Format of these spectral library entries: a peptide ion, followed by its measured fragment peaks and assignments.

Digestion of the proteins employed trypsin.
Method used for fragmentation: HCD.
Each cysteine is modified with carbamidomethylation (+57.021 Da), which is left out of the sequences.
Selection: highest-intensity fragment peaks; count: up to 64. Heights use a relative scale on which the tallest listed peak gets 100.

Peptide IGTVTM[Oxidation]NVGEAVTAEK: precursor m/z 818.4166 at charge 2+
[147.112,10] <y1>
[160.484,8]
[178.159,8]
[201.123,12] <TV internal>
[249.091,12] <TM[Oxidation] internal>
[254.150,18] <b3-H2O>
[258.145,9] <y2-H2O>
[259.246,9]
[272.160,38] <b3>
[276.155,12] <y2>
[284.286,10]
[304.723,10]
[325.223,13]
[347.190,13] <y3>
[353.213,11] <b4-H2O>
[361.437,10]
[362.578,11]
[401.198,10] <EAVT internal>
[420.032,10]
[448.240,56] <y4>
[597.858,12]
[618.338,19] <y6>
[753.795,78]
[760.327,18]
[760.840,14]
[804.405,100] <y8>
[929.377,12]
[1017.519,41] <y10>
[1100.552,18] <y11-CH4SO>
[1164.553,18] <y11>
[1201.612,17]
[1202.601,16]
[1265.597,42] <y12>
[1266.600,46] <y12 M+1>
How sure: firm

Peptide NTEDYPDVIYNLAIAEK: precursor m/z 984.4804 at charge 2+
[147.112,11] <y1>
[169.097,6]
[169.133,5]
[171.076,9]
[175.118,11]
[185.129,5] <LA internal>
[185.165,6] <VI-CO internal>
[186.123,18]
[188.102,21] <a2>
[197.128,7]
[198.087,11] <b2-H2O>
[199.072,7] <b2-NH3>
[201.123,7]
[213.086,18] <PD internal>
[213.159,20] <VI internal>
[216.097,52] <b2>
[228.134,7] <NL internal>
[229.117,5]
[245.077,7] <ED internal>
[258.145,7] <y2-H2O>
[260.087,10]
[284.160,7]
[312.156,28] <PDV internal>
[345.141,7] <b3>
[346.125,22] <TED internal>
[347.193,22] <y3>
[397.246,8]
[435.221,6]
[442.158,27] <b4-H2O>
[443.143,27] <b4-NH3>
[460.166,49] <b4>
[460.277,7] <y4>
[531.314,19] <y5>
[575.320,7]
[578.204,7]
[595.238,6]
[605.224,8] <b5-H2O>
[639.261,5]
[644.400,7] <y6>
[662.050,6]
[673.371,8] <y12²⁺>
[673.863,6]
[715.302,6]
[720.300,7]
[758.442,23] <y7>
[781.371,7]
[800.384,6]
[815.431,7]
[837.715,5]
[886.469,6]
[896.467,8]
[921.510,32] <y8>
[982.508,7]
[999.548,9]
[1002.552,6]
[1034.589,28] <y9>
[1106.569,7]
[1133.647,7] <y10>
[1248.659,7]
[1303.588,6]
[1345.731,88] <y12>
[1346.734,100] <y12 M+1>
[1364.679,8]
[1578.748,7]
How sure: firm

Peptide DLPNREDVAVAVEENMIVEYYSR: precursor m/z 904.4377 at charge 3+
[143.117,7]
[147.112,12]
[171.112,11]
[199.181,12]
[200.103,11]
[201.122,21] <a2>
[227.102,14]
[244.165,100]
[270.181,8] <VAV internal>
[341.220,9] <VAVA internal>
[425.214,10] <y3>
[505.750,13] <b9²⁺>
[529.302,24]
[540.317,7]
[583.311,28]
[588.283,10] <y4>
[590.799,8] <b11²⁺>
[591.305,11] <b11²⁺ M+1>
[601.803,11]
[602.309,20]
[651.344,22]
[708.381,8]
[717.321,26] <y5>
[802.423,9]
[816.385,61] <y6>
[826.467,12]
[827.481,13]
[840.398,8] <b7>
[841.400,9]
[870.498,7]
[879.471,13]
[929.473,31] <y7>
[937.488,9]
[940.455,22]
[955.524,25]
[978.514,9]
[1010.483,52] <b9>
[1030.543,8]
[1054.527,8]
[1060.512,8] <y8>
[1070.543,27]
[1072.535,10]
[1086.085,9]
[1109.553,26] <b10>
[1111.552,9]
[1174.570,11] <y9>
[1180.583,47] <b11>
[1181.607,35]
[1182.628,14]
[1183.619,35]
[1185.603,23]
[1202.615,22]
[1203.598,23]
[1204.622,9]
[1280.689,12]
[1301.656,14]
[1303.615,11] <y10>
[1322.666,9]
[1414.745,25]
[1432.654,21] <y11>
[1434.673,10]
[1513.774,24]
[1532.702,10]
[1627.935,8]
How sure: firm

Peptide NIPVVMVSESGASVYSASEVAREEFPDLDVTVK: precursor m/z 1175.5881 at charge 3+
[155.118,7]
[169.134,43]
[183.112,8]
[197.128,75]
[200.139,72] <a2>
[209.139,21]
[228.134,29] <b2>
[237.135,18]
[246.181,9] <y2>
[296.197,100] <PVV internal>
[325.187,8] <b3>
[347.230,19] <y3>
[399.241,7]
[427.236,50] <PVVM internal>
[441.200,9] <PDLD internal>
[446.298,34] <y4>
[523.329,6] <b5>
[526.310,34] <PVVMV internal>
[588.263,6]
[623.306,8]
[674.410,29] <y6>
[860.412,7]
[879.413,6]
[886.483,22] <y8>
[934.454,6]
[941.481,6]
[942.478,9]
[953.484,7]
[997.007,7]
[999.489,10]
[1015.850,8]
[1034.975,8]
[1035.494,7]
[1078.529,18]
[1079.011,15]
[1094.181,7]
[1100.216,7]
[1110.574,10]
[1112.988,10]
[1128.066,7]
[1171.087,25] <y21²⁺>
[1172.572,8]
[1177.582,7]
[1181.533,7]
[1206.593,21] <y22²⁺>
[1207.612,10]
[1235.114,26] <y23²⁺>
[1278.643,31] <y24²⁺>
[1341.645,18]
[1343.144,19] <y25²⁺>
[1343.653,34] <y25²⁺ M+1>
[1386.675,62] <y26²⁺>
[1436.191,42] <y27²⁺>
[1501.727,27] <y28²⁺>
[1502.219,63] <y28²⁺ M+1>
[1514.712,7]
[1551.235,10] <y29²⁺>
[1551.774,34]
[1552.253,28]
[1570.734,7]
[1571.718,9]
[1649.331,16] <y31²⁺>
[1649.808,51]
[1886.837,9]
How sure: firm

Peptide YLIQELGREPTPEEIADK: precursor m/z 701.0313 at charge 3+
[147.113,17] <y1>
[199.180,16] <LI-CO internal>
[226.117,3]
[227.101,3] <EP internal>
[227.175,3] <LI internal>
[242.150,12] <IQ internal>
[244.129,3] <y2-H2O>
[249.133,3]
[249.159,100] <a2>
[258.108,12] <QE internal>
[262.139,21] <y2>
[277.154,61] <b2>
[333.176,26] <y3>
[356.146,13] <PEE internal>
[371.193,8] <IQE internal>
[401.204,3] <y7²⁺>
[404.335,2]
[446.258,18] <y4>
[541.271,3]
[565.286,5]
[575.309,8] <y5>
[576.303,3]
[615.365,3]
[624.792,3]
[655.301,8]
[671.330,16] <y12²⁺>
[686.390,8]
[704.345,3] <y6>
[713.354,3]
[727.878,22] <y13²⁺>
[728.376,24] <y13²⁺ M+1>
[747.375,3]
[783.394,11] <y7-H2O>
[792.401,45] <y14²⁺>
[801.398,27] <y7>
[826.438,5]
[838.415,5]
[847.419,11] <y15-H2O²⁺>
[847.915,26] <y15-NH3²⁺>
[848.418,30] <y15-NH3²⁺ M+1>
[856.426,53] <y15²⁺>
[872.489,7]
[895.443,4]
[896.437,4]
[903.968,3] <y16-H2O²⁺>
[912.968,57] <y16²⁺>
[969.509,9] <y17²⁺>
[970.012,12] <y17²⁺ M+1>
[999.500,10] <y9>
[1009.491,3]
[1024.540,12]
[1059.558,3]
[1138.535,4]
[1173.591,4]
[1174.583,10]
[1251.618,4]
[1266.594,9]
[1309.639,3]
[1341.676,3] <y12>
[1378.457,4]
[1379.697,11]
[1380.674,9]
[1438.700,4]
[1565.761,5] <y14-H2O>
How sure: firm

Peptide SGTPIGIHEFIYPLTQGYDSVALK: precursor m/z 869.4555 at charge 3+
[147.113,19] <y1>
[183.149,53] <PI-CO internal>
[200.103,15]
[202.083,13]
[211.144,36] <PI internal>
[230.114,10] <TQ internal>
[246.109,14] <b3>
[249.160,16] <IY-CO internal>
[259.104,19]
[260.197,18] <y2>
[268.166,10] <PIG internal>
[277.155,18] <IY internal>
[294.181,24] <TPI-H2O internal>
[312.190,17] <TPI internal>
[331.234,26] <y3>
[372.188,14]
[397.715,9]
[440.254,12] <PLTQ internal>
[481.755,11] <y9-H2O²⁺>
[517.335,34] <y5>
[527.262,13] <IHEF internal>
[632.362,25] <y6>
[637.341,17] <y12-H2O²⁺>
[646.349,39] <y12²⁺>
[649.335,9] <b12-H2O²⁺>
[650.326,9]
[690.328,10]
[697.364,12]
[763.416,13] <b8>
[794.419,20]
[795.425,27] <y7>
[852.447,100] <y8>
[892.453,23] <b9>
[894.469,11]
[907.505,32]
[962.496,11] <y9-H2O>
[963.484,40] <y9-NH3>
[966.517,10]
[980.508,28] <y9>
[1011.533,13] <a10>
[1021.514,11] <b10-H2O>
[1039.523,51] <b10>
[1054.592,41]
[1063.550,10] <y10-H2O>
[1070.575,27]
[1081.554,95] <y10>
[1124.615,14] <a11>
[1134.596,11] <b11-H2O>
[1152.606,83] <b11>
[1169.619,23]
[1194.637,23] <y11>
[1196.629,9]
[1268.685,26]
[1273.676,12] <y12-H2O>
[1281.618,11]
[1287.673,10] <a12>
[1288.669,12] <a12 M+1>
[1291.692,69] <y12>
[1297.663,13] <b12-H2O>
[1315.671,93] <b12>
[1348.677,15]
[1367.752,19]
[1454.756,11] <y13>
[1455.754,12] <y13 M+1>
How sure: good
Not ruled out: SGTPIGIHEFLYPLTQGYDSVALK, speculative